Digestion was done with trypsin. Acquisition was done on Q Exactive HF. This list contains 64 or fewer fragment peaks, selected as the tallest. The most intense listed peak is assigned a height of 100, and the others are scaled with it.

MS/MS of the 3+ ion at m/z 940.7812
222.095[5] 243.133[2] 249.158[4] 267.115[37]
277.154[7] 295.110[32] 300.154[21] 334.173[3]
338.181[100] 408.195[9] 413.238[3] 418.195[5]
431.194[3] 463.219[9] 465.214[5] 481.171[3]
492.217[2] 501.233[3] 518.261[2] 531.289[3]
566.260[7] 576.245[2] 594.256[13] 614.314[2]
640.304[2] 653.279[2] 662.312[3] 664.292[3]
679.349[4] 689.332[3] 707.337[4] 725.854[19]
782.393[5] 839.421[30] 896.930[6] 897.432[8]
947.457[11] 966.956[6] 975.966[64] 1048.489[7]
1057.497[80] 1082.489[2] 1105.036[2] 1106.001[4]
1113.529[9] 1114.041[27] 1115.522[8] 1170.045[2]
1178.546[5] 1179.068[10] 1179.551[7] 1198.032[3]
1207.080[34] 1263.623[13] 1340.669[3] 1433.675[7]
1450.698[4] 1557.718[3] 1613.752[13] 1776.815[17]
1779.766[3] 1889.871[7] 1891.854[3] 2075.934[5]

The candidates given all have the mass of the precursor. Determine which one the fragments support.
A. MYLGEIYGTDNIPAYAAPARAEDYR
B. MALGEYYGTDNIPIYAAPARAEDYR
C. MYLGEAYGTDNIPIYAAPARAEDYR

Candidate A: MYLGEIYGTDNIPAYAAPARAEDYR. Matching the b and y ions to the spectrum gives 19 for A, 2 for B and 10 for C.

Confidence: almost certain
Fragment matches: 338.18 y2, 653.28 y5, 1450.70 y13, 725.85 y13++, 782.39 y14++, 839.42 y15++, 896.93 y16++, 947.46 y17++, 975.97 y18++, 1057.50 y19++, 1114.04 y20++, 1178.55 y21++, 1207.08 y22++, 1263.62 y23++, 295.11 b2, 408.20 b3, 465.21 b4, 594.26 b5, 707.34 b6, 1433.68 y13-NH3, 966.96 y18-H2O++, 1048.49 y19-H2O++, 1105.04 y20-H2O++, 1170.05 y21-NH3++, 576.25 b5-H2O, 689.33 b6-H2O, 267.12 a2, 566.26 a5, 679.35 a6, 243.13 internal-EI, 249.16 internal-YL-CO, 277.15 internal-YL, 300.15 internal-LGE, 334.17 internal-YLG, 413.24 internal-LGEI, 463.22 internal-YLGE, 640.30 internal-PARAED, 897.43 y16++ 13C